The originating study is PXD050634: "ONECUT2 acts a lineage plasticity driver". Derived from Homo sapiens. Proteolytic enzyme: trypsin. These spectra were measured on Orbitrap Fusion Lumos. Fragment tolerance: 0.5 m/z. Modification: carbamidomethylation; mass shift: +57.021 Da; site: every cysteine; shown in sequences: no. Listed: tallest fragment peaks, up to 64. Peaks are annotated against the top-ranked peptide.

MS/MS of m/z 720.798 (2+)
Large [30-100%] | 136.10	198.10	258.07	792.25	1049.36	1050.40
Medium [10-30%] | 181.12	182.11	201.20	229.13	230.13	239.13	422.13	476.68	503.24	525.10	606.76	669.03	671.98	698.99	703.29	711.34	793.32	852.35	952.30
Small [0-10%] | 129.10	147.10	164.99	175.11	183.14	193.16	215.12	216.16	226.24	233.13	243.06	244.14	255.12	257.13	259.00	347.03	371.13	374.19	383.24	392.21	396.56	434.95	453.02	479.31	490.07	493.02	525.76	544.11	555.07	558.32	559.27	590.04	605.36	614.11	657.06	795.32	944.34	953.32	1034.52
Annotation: y1 +R at 175.11, y3 +CS at 422.13, y7 at 792.25, y7^2+ at 396.56, y8 +C at 952.30, y8^2+ at 476.68, y9 +P at 1049.36, y9^2+ at 525.10, y10^2+ +Y at 606.76, b2 +DL at 229.13, b3 +Y at 392.21, b3-H2O at 374.19, a2 at 201.20, Y immonium at 136.10, y7 13C at 793.32, y8 13C at 953.32, y9 13C at 1050.40
Call: DLYPCPGTDCSR
P(correct): 99%
Modified residues: only the fixed ones
Molecular formula: C58H89N17O22S2
Monoisotopic mass: 1439.5810 Da
Share of listed intensity explained: 51%
Bond coverage: 6 of 11
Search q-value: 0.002
Protein: Zinc finger protein Rlf (RLF, Q13129)
Residues: 669-680
Organism: Homo sapiens
Order taken from the database: D1-L2, P6-D9, C10-S11